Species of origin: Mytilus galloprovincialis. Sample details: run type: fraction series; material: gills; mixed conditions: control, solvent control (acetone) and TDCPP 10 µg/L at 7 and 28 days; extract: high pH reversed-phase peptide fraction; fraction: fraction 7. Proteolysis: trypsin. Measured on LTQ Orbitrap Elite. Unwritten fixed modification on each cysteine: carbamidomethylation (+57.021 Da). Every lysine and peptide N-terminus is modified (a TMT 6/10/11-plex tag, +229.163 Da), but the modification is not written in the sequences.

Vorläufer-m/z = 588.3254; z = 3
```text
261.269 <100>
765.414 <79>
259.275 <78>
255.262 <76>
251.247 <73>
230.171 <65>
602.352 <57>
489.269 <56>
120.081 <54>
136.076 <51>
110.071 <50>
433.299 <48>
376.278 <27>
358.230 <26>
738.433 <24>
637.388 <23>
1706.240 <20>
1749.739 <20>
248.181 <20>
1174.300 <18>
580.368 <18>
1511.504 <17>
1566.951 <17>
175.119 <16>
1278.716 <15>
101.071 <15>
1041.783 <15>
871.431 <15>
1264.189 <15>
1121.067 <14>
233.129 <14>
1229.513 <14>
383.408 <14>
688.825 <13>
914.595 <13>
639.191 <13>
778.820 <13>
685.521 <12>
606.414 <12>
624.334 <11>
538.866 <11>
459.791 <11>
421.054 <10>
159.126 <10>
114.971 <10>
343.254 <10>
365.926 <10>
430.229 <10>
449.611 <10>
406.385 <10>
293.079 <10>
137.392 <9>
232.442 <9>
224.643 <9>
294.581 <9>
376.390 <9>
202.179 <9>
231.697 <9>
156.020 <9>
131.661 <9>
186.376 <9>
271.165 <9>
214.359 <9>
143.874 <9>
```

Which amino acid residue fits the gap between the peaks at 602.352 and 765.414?
Gap 163.062: tyrosine (Y), residue mass 163.063.

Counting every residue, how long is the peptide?
Its length is 11 residues.

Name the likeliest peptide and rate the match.
QMIYPYTGFGK (prob. 0.99)

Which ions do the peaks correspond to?
376.28: y1
433.30: y2
580.37: y3
637.39: y4
738.43: y5
358.23: b1
489.27: b2
602.35: b3
765.41: b4
101.07: immonium Q
120.08: immonium F
136.08: immonium Y
230.17: intact tag

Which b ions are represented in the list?
b1, b2, b3 and b4.